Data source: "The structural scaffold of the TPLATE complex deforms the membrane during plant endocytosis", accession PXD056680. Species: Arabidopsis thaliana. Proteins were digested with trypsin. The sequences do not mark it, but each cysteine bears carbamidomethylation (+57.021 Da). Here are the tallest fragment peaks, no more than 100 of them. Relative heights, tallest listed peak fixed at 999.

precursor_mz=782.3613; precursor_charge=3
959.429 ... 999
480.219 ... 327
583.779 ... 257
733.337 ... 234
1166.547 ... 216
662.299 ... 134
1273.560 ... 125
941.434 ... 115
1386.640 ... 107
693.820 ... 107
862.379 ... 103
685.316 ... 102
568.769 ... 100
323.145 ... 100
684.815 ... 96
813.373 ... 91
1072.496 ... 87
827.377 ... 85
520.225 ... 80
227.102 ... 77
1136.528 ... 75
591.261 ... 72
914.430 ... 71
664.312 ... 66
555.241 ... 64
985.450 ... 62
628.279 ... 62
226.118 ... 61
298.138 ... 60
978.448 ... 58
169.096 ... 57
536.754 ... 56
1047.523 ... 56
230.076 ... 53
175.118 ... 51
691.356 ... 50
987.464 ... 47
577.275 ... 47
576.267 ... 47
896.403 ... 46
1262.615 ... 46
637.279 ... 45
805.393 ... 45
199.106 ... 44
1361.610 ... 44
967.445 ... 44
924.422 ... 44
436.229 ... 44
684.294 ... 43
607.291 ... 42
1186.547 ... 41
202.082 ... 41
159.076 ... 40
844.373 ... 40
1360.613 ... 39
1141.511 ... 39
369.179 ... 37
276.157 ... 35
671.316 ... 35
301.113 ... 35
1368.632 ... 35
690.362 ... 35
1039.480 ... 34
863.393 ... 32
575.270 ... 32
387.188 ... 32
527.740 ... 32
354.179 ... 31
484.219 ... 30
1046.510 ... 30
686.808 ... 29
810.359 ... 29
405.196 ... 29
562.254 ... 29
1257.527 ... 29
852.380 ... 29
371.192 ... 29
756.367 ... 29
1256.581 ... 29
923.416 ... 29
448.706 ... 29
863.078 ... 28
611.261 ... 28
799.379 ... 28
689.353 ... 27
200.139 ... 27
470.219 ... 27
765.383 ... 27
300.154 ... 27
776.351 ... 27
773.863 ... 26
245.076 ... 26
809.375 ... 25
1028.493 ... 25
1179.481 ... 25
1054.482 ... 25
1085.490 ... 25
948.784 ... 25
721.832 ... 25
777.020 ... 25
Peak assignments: y2 +EK at 276.16 | y3 +E at 405.20 | y4 +D at 520.23 | y5 +A at 591.26 | y6 +A at 662.30 | y7 +A at 733.34 | y8 +E at 862.38 | y9 +P at 959.43 | y9++ at 480.22 | y11 +NL at 1186.55 | y13 +SS at 1360.61 | b3 +ANH at 323.15 | b4 +L at 436.23 | b6 +GN at 607.29 | b7 +G at 664.31 | b8 +Y at 827.38 | b10 +SA at 985.45 | b11 +S at 1072.50 | b11++ at 536.75 | b13 +SN at 1273.56 | b13++ at 637.28 | b14 +L at 1386.64 | b14++ at 693.82 | y3-H2O at 387.19 | y8-H2O at 844.37 | y9-H2O at 941.43 | y12-NH3 at 1256.58 | b8-H2O at 809.38 | b8-NH3 at 810.36 | b9-H2O at 896.40 | b9-H2O++ at 448.71 | b10-H2O at 967.45 | b10-H2O++ at 484.22 | b11-H2O at 1054.48 | b11-H2O++ at 527.74 | b12-H2O at 1141.51 | b13-H2O++ at 628.28 | b14-H2O at 1368.63 | b14-H2O++ at 684.82 | b14-NH3++ at 685.32 | a8 at 799.38 | precursor-H2O+++ at 776.35 | int SA at 159.08 | int PE-CO at 199.11 | int SN at 202.08 | int PE at 227.10 | int DE at 245.08 | int PEA at 298.14 | int PEAA at 369.18 | int PEAAAD at 555.24 | y13 isotope at 1361.61
Proposed sequence: ANHLGNGYSASSNLPEAAADEEK
Confidence: 0.99
PTMs: none; Precursor error: +2.3 ppm; Share of listed intensity explained: 65%; Cleavages seen: 17 of 22; Observed mass: 2344.062 Da; Peptide ends: one end was not made by the enzyme; Residues whose order the peaks leave open: A1-H3, G5-N6, S9-A10, E22-K23